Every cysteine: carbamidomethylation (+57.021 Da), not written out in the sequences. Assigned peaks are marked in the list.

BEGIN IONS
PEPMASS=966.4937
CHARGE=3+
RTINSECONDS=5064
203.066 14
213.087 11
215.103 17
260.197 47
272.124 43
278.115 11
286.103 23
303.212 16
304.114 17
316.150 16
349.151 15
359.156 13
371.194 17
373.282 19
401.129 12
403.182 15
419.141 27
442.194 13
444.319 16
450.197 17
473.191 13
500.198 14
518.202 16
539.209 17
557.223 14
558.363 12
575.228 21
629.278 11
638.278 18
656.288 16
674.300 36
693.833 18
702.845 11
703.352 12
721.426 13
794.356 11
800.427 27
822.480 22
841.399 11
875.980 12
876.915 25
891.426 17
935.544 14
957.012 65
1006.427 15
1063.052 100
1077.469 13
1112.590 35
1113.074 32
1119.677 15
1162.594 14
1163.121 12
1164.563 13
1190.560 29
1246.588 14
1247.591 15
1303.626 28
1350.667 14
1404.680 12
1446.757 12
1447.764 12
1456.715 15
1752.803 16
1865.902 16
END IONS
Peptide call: no peptide assigned

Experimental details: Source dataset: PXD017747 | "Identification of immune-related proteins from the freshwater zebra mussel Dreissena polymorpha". Origin (species): Dreissena polymorpha. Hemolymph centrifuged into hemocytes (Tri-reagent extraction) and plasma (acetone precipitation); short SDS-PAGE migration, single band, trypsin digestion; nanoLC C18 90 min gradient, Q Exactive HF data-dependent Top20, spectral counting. Digestion of the proteins employed trypsin. Analysis was carried out on Q Exactive HF.